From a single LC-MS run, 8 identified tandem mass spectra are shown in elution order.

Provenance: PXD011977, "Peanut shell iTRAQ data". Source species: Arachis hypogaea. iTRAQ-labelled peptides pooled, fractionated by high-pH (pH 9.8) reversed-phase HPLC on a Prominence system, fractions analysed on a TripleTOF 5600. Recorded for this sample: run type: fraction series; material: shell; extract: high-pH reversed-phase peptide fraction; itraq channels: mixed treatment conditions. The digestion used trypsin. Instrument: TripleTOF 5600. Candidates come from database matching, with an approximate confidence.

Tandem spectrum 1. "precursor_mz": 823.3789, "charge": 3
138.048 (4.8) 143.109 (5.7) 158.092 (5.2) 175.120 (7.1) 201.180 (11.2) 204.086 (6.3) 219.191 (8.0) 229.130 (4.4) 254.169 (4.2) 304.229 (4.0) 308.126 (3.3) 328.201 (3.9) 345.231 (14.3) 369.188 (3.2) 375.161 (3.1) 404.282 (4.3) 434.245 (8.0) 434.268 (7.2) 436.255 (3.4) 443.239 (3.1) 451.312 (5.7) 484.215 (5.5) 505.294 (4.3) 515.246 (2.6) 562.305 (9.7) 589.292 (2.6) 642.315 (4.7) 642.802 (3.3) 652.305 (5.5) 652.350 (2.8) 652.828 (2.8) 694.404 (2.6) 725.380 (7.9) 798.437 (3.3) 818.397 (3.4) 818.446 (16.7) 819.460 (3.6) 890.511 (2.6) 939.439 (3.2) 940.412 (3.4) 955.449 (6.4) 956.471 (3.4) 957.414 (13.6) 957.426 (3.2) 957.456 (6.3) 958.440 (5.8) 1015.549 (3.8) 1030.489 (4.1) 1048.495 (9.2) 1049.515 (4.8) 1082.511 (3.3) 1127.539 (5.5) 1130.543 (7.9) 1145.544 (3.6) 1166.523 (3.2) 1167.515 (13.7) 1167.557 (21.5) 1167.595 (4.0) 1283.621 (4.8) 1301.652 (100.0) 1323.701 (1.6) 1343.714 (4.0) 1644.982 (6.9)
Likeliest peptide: [iTRAQ8plex]-EAGYTEPDPRDDLSGTDVAR, very likely
Molecular formula: C96[13C]7H162N29[15N]O40
Intensity explained: 48%
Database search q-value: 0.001
Assignments:
m/z 175.12: y1
m/z 345.23: y3
m/z 818.45: y8
m/z 1048.50: y10
m/z 1301.65: y12
m/z 505.29: b2
m/z 725.38: b4
m/z 1167.56: b8
m/z 158.09: y1-NH3
m/z 229.13: y2-NH3
m/z 328.20: y3-NH3
m/z 1030.49: y10-H2O
m/z 1283.62: y12-H2O
m/z 642.32: y12-H2O 2+
m/z 369.19: internal DPR
m/z 484.22: internal DPRD

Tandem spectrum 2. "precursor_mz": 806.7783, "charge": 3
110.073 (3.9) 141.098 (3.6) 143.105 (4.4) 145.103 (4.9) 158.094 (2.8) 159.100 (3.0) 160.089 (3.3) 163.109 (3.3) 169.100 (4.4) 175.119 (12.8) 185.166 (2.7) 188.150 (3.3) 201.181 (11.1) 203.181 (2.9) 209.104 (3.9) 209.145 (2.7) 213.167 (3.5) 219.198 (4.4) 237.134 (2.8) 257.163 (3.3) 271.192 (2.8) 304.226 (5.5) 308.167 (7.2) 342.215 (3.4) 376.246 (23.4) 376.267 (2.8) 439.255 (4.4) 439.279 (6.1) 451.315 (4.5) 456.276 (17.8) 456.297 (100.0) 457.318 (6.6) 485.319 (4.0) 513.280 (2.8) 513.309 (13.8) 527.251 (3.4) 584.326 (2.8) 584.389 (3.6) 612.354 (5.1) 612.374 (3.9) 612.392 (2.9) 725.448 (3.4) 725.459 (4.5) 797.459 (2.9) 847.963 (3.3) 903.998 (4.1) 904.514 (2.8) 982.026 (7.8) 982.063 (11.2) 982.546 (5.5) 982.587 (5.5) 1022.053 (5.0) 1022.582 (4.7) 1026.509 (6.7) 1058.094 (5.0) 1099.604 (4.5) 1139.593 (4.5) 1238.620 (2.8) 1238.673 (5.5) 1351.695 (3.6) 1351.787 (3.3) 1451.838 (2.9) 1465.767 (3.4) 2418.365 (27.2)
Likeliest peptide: [iTRAQ8plex]-AHVIVIGATNRPNSIDPALR, very likely
Molecular formula: C99[13C]7H180N33[15N]O30
Intensity explained: 46%
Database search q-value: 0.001
Assignments:
m/z 175.12: y1
m/z 456.30: y4
m/z 982.55: y9
m/z 904.00: y17 2+
m/z 376.25: b1
m/z 513.31: b2
m/z 612.37: b3
m/z 725.46: b4
m/z 982.06: b16 2+
m/z 158.09: y1-NH3
m/z 342.22: y3-NH3
m/z 1022.05: b17-NH3 2+
m/z 485.32: a2
m/z 584.39: a3
m/z 237.13: internal HV
m/z 110.07: immonium H

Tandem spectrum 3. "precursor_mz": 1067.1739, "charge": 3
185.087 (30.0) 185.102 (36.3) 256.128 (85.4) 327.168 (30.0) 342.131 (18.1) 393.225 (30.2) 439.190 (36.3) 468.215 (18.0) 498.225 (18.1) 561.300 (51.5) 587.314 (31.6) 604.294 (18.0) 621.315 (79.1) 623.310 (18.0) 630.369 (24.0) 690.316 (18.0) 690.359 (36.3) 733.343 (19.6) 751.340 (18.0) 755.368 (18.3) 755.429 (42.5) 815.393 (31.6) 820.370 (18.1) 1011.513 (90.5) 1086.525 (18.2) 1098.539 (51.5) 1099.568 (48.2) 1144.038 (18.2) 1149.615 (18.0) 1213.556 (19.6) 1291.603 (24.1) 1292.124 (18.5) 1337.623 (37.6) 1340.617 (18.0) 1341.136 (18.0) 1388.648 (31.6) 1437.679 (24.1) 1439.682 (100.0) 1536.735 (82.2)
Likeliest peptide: [Acetyl]-AAAAPPPPPTPAPEPAMGPPEDSPVGHPMFAR, very likely
Molecular formula: C144H215N37O42S2
Intensity explained: 59%
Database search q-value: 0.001
Assignments:
m/z 393.23: y3
m/z 621.32: y5
m/z 815.39: y7
m/z 1011.51: y9
m/z 1098.54: y10
m/z 1213.56: y11
m/z 1439.68: y13
m/z 1536.74: y14
m/z 1144.04: y22 2+
m/z 1291.60: y25 2+
m/z 1388.65: y27 2+
m/z 256.13: b3
m/z 327.17: b4
m/z 604.29: y5-NH3
m/z 1086.53: y21-H2O 2+
m/z 561.30: internal PPPTPA
m/z 587.31: internal PPPPPT

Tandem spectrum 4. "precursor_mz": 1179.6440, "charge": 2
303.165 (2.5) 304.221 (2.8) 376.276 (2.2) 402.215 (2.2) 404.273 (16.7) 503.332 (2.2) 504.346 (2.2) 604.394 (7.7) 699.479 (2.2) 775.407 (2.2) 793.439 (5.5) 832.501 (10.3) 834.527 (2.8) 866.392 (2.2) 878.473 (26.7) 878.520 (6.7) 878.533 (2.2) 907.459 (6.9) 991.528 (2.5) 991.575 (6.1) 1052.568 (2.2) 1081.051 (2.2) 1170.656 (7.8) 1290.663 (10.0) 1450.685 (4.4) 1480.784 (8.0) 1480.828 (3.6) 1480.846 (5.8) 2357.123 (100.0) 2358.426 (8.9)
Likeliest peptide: [iTRAQ8plex]-VVTIDGYTDVLPSNEK[iTRAQ8plex], very likely
Molecular formula: C91[13C]14H172N24[15N]2O34
Intensity explained: 31%
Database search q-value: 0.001
Assignments:
m/z 878.47: y5
m/z 991.58: y6
m/z 404.27: b1
m/z 604.39: b3
m/z 832.50: b5
m/z 1052.57: b7
m/z 1480.83: b11
m/z 699.48: b4-H2O
m/z 1170.66: prec-H2O 2+

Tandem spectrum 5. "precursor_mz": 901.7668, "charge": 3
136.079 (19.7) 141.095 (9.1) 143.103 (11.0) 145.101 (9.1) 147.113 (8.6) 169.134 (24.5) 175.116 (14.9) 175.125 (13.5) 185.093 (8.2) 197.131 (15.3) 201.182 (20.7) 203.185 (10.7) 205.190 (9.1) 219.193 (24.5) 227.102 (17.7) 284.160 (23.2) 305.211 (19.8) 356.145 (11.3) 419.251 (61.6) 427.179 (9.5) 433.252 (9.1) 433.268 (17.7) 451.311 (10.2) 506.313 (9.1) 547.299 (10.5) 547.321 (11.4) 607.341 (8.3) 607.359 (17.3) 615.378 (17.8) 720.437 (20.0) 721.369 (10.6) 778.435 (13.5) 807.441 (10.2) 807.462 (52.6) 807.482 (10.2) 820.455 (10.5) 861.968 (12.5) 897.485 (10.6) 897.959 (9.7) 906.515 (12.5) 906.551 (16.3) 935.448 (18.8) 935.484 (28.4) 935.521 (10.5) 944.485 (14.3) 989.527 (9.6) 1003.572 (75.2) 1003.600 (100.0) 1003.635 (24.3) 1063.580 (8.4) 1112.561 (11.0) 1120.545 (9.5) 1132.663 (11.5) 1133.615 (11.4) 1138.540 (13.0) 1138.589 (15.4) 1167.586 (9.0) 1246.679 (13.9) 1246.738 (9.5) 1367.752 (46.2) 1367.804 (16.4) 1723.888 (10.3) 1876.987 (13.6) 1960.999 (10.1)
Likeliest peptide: [iTRAQ8plex]-NPVYSDTGMVDYLSGDAYK[iTRAQ8plex], very likely
Molecular formula: C106[13C]14H183N27[15N]2O39S
Intensity explained: 14%
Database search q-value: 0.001
Assignments:
m/z 451.31: y1
m/z 944.49: y6
m/z 419.25: b1
m/z 615.38: b3
m/z 778.44: b4
m/z 1138.59: b8
m/z 1120.55: b8-H2O
m/z 305.21: cleaved tag

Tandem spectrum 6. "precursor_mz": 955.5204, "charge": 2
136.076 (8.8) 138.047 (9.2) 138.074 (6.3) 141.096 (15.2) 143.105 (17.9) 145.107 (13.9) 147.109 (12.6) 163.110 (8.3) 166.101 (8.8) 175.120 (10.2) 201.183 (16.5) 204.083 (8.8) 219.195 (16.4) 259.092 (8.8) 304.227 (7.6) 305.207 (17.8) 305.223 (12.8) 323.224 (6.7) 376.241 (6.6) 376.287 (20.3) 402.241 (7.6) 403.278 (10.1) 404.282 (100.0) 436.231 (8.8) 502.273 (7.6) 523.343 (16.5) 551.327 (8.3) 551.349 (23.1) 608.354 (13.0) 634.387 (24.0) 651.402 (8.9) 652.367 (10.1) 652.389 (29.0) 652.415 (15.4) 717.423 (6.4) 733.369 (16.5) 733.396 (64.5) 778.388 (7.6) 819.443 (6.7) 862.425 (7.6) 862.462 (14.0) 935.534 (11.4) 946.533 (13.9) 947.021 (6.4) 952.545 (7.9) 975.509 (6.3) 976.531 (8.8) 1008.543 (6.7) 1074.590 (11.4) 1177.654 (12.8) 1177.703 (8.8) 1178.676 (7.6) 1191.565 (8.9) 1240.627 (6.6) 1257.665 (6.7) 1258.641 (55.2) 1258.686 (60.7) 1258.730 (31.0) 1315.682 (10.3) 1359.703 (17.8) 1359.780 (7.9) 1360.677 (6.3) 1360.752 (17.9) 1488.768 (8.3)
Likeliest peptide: [iTRAQ8plex]-VFTPSVIEPSFGIGR, near certain
Molecular formula: C82[13C]7H140N21[15N]O24
Intensity explained: 48%
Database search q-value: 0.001
Species: Arachis hypogaea
Assignments:
m/z 175.12: y1
m/z 402.24: y4
m/z 733.40: y7
m/z 862.43: y8
m/z 975.51: y9
m/z 1074.59: y10
m/z 1258.69: y12
m/z 1359.70: y13
m/z 404.28: b1
m/z 551.35: b2
m/z 652.39: b3
m/z 935.53: b6
m/z 1177.65: b8
m/z 1488.77: y14-H2O
m/z 634.39: b3-H2O
m/z 376.29: a1
m/z 523.34: a2
m/z 946.53: prec-H2O 2+
m/z 947.02: prec-NH3 2+
m/z 305.21: cleaved tag

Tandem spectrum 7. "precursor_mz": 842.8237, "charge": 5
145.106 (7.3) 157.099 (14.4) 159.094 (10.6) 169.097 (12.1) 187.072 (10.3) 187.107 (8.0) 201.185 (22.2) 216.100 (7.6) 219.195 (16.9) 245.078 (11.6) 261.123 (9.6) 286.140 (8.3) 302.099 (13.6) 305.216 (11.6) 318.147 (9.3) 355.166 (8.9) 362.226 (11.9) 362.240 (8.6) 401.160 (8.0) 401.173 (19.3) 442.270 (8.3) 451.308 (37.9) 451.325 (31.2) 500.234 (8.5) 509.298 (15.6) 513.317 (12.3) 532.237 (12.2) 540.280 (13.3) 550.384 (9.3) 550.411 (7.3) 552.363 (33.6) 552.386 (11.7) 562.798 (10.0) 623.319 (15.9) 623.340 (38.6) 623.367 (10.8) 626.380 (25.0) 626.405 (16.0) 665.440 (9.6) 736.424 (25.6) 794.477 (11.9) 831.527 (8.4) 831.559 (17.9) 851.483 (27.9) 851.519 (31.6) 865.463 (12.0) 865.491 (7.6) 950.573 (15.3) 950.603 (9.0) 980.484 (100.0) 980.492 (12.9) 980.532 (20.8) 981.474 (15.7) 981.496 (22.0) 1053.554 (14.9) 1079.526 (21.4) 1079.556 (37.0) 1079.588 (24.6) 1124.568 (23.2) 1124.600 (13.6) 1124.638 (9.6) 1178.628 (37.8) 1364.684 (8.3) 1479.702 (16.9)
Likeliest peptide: [iTRAQ8plex]-HALPSGEGAPYGVDISTGGIANSFTNFVWEPAIVK[iTRAQ8plex], very likely
Molecular formula: C179[13C]14H293N47[15N]2O56
Intensity explained: 16%
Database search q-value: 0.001
Assignments:
m/z 451.33: y1
m/z 550.38: y2
m/z 831.56: y5
m/z 623.37: y8 2+
m/z 442.27: b1
m/z 513.32: b2
m/z 626.38: b3
m/z 362.23: b4 2+
m/z 1053.55: b8
m/z 1124.60: b9
m/z 562.80: b9 2+
m/z 159.09: immonium W
Probably co-isolated: [iTRAQ8plex]-GFNIEDVVGEDVVGELTK[iTRAQ8plex], 3+, precursor 843.44. Ions: b2 509.30, y2 552.36, b3 623.34, b4 736.42, b5 865.46, y6 950.57, b6 980.49, b8 1178.63

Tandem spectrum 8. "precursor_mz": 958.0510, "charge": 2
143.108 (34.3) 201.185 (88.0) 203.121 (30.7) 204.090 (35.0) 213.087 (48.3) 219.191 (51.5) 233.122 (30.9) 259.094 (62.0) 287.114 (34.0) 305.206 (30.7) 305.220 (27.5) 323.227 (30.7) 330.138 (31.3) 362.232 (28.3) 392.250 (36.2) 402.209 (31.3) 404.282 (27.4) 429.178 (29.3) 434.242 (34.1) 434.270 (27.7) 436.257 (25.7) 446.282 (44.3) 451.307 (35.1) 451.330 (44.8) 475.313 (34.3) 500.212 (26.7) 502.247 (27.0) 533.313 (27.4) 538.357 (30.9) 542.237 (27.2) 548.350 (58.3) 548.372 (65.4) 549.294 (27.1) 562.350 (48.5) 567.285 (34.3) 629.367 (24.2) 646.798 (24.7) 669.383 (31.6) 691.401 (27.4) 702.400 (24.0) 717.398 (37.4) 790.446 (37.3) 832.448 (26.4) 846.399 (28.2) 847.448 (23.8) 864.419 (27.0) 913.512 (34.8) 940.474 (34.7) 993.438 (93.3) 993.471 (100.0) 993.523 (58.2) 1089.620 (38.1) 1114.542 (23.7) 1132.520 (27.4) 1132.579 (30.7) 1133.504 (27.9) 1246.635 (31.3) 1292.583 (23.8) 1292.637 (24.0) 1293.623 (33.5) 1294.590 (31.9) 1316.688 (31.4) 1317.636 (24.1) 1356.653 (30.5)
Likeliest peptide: [iTRAQ8plex]-GLSEVIVGVLGGGQLGR, very likely
Molecular formula: C77[13C]7H147N24[15N]O25
Intensity explained: 9%
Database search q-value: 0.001
Assignments:
m/z 913.51: y10
m/z 362.23: b1
m/z 475.31: b2
m/z 562.35: b3
m/z 691.40: b4
m/z 790.45: b5